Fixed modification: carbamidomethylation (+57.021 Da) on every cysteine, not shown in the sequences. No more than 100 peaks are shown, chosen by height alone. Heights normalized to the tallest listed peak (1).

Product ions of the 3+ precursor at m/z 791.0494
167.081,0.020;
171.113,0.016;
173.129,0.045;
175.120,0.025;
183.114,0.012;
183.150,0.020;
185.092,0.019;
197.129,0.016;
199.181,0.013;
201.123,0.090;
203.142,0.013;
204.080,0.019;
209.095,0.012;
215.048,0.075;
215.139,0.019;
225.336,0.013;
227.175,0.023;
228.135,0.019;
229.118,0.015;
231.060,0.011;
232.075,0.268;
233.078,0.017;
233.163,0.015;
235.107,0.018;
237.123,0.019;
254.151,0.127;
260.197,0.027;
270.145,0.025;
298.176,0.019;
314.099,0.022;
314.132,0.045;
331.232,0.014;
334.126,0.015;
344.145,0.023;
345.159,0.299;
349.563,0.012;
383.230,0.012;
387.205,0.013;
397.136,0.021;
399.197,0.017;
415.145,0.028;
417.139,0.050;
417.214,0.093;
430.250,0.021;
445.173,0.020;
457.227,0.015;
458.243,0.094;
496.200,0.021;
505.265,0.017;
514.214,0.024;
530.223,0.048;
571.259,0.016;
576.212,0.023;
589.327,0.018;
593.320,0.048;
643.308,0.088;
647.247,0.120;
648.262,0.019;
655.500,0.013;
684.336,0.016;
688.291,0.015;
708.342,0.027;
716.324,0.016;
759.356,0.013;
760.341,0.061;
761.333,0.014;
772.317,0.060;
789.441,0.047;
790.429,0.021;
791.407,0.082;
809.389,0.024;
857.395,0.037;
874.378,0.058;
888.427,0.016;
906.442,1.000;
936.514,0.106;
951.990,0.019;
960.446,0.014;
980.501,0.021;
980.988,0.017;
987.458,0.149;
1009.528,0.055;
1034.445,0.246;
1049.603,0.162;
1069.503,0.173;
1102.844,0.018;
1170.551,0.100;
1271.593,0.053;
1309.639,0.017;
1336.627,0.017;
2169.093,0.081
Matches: {"ACLIWDDILTTYPTDMMAIK": 0.99}
Modified residues: only the fixed ones
Calculated monoisotopic mass: 2370.1310 Da
Precursor mass error: -1.9 ppm
Explained intensity: 57%
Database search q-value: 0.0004
Organism: Nematostella vectensis
Residues whose order the peaks leave open: A1-C2, W5-D6, I19-K20
Identified fragments: {"260.197": "y2+", "331.232": "y3+", "593.320": "y5+", "708.342": "y6+", "809.389": "y7+", "906.442": "y8+", "1069.503": "y9+", "1170.551": "y10+", "1271.593": "y11+", "232.075": "b2+", "345.159": "b3+", "458.243": "b4+", "759.356": "b6+", "874.378": "b7+", "987.458": "b8+", "888.427": "y8-H2O+", "684.336": "y12-NH3++", "204.080": "a2+", "430.250": "a4+", "197.129": "internal-LT-H2O", "199.181": "internal-LI-CO", "201.123": "internal-DI-CO", "215.139": "internal-LT", "227.175": "internal-LI", "229.118": "internal-DI", "231.060": "internal-DD", "314.132": "internal-PTD", "334.126": "internal-MMA", "344.145": "internal-DDI", "387.205": "internal-CLI", "417.139": "internal-WDD", "445.173": "internal-PTDM", "457.227": "internal-DDIL", "530.223": "internal-IWDD", "576.212": "internal-PTDMM", "233.078": "b2+ isotope"}

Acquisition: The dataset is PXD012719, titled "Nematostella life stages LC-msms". The sample material stems from Nematostella vectensis. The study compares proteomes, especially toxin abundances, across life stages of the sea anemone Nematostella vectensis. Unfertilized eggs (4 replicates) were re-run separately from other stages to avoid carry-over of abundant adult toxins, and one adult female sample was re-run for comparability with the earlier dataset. The peptides result from digestion with trypsin. Analysis was carried out on Q Exactive. Fragment m/z values are singly charged equivalents where a charge could be assigned, and as recorded otherwise.